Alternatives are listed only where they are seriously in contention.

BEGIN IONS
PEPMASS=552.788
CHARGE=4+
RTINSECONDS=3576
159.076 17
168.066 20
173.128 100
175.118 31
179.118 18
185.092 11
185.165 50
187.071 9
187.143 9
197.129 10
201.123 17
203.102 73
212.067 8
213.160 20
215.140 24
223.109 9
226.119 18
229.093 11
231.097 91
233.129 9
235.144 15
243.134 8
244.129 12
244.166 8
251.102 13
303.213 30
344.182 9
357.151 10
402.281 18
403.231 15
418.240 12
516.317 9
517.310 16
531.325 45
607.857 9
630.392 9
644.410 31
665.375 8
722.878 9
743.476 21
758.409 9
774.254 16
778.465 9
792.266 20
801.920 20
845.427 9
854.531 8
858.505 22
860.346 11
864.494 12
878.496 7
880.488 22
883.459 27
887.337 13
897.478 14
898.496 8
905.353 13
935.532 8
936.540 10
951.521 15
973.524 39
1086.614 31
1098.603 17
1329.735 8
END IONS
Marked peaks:
303.213,y2 +RK
418.240,y3 +D
531.325,y4 +L
644.410,y5 +I
743.476,y6 +V
858.505,y7 +D
973.524,y8 +D
1086.614,y9 +L
607.857,y10(2+) +K
1329.735,y11 +D
665.375,y11(2+)
722.878,y12(2+) +D
758.409,y13(2+) +A
801.920,y14(2+) +S
883.459,y15(2+) +Y
231.097,b2 +TE
344.182,b3 +I
203.102,a2
159.076,int. SA
185.165,int. IV-CO
187.071,int. AD
213.160,int. IV
215.140,int. EI-CO
223.109,int. YS-CO
243.134,int. EI
244.129,int. DK
251.102,int. YS
Assignment: TEIVYSADDKLDDVILDRK
Probability correct: 99%
Modifications: none
Explained intensity: 53%
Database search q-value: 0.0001
Neutral mass: 2207.123 Da
Residues the ladder does not order: T1-E2, R18-K19

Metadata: Protease: trypsin. Which instrument and fragmentation? Q Exactive and HCD.